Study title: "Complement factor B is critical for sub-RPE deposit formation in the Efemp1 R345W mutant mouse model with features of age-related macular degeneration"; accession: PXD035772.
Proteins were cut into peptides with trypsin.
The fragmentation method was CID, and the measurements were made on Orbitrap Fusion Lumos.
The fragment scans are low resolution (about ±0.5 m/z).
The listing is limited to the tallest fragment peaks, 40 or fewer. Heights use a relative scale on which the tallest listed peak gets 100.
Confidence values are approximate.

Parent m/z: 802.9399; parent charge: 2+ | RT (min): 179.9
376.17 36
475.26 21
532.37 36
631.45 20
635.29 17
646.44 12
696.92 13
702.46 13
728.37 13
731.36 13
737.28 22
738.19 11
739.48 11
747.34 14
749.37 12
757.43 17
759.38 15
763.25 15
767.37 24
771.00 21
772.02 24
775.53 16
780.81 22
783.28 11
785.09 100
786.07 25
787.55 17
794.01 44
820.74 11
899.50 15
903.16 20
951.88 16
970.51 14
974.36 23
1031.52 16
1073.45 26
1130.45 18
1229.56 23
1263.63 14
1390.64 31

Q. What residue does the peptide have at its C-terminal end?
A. The residue is lysine (K).

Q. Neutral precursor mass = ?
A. 1603.865 Da, the result of (m/z minus 1.00728) times 2.

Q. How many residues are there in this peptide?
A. Peptide length = 13 residues.

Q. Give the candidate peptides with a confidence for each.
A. [Acetyl]-M[Oxidation]DGIVTEVAVGVK[TMT6plex]
Chance of being right: 0.99
Competing matches: none close

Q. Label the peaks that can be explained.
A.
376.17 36 y1
475.26 21 y2
532.37 36 y3
631.45 20 y4
635.29 17 ?
646.44 12 ?
696.92 13 ?
702.46 13 y5
728.37 13 ?
731.36 13 ?
737.28 22 ?
738.19 11 ?
739.48 11 ?
747.34 14 ?
749.37 12 ?
757.43 17 ?
759.38 15 ?
763.25 15 ?
767.37 24 ?
771.00 21 ?
772.02 24 ?
775.53 16 ?
780.81 22 ?
783.28 11 ?
785.09 100 ?
786.07 25 ?
787.55 17 ?
794.01 44 precursor-H2O²⁺
820.74 11 ?
899.50 15 ?
903.16 20 ?
951.88 16 ?
970.51 14 ?
974.36 23 b9
1031.52 16 y8
1073.45 26 b10
1130.45 18 b11
1229.56 23 b12
1263.63 14 ?
1390.64 31 ?